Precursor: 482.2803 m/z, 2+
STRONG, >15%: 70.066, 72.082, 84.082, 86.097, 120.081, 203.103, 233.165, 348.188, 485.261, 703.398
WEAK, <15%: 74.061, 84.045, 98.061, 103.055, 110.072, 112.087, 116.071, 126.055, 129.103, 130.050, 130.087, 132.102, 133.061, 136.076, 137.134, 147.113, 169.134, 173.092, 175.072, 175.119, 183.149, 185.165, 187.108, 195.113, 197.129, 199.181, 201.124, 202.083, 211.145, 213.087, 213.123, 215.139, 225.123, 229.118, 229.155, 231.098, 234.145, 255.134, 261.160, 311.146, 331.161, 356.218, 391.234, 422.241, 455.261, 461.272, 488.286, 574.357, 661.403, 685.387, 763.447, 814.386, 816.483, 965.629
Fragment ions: [(147.113, "y1"), (348.188, "y3"), (461.272, "y4"), (574.357, "y5"), (261.160, "b2"), (703.398, "b6"), (129.103, "y1-H2O"), (130.087, "y1-NH3"), (331.161, "y3-NH3"), (685.387, "b6-H2O"), (233.165, "a2"), (201.124, "internal LS"), (202.083, "internal SN"), (356.218, "internal EIL"), (84.045, "immonium E-H2O"), (84.082, "immonium K-NH3"), (86.097, "immonium L/I"), (120.081, "immonium F")]
Candidate: IFEILSNK (confidence 98%)
Calculated monoisotopic mass: 962.5437 Da
Precursor mass error: +2.5 ppm
Share of listed intensity explained: 54%
Cleavages seen: 6 of 7
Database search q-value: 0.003
Precursor neutral mass: 962.546 Da
Order not fixed by the main ion series: I1-F2

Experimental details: Digestion protease: trypsin. The data come from Q Exactive.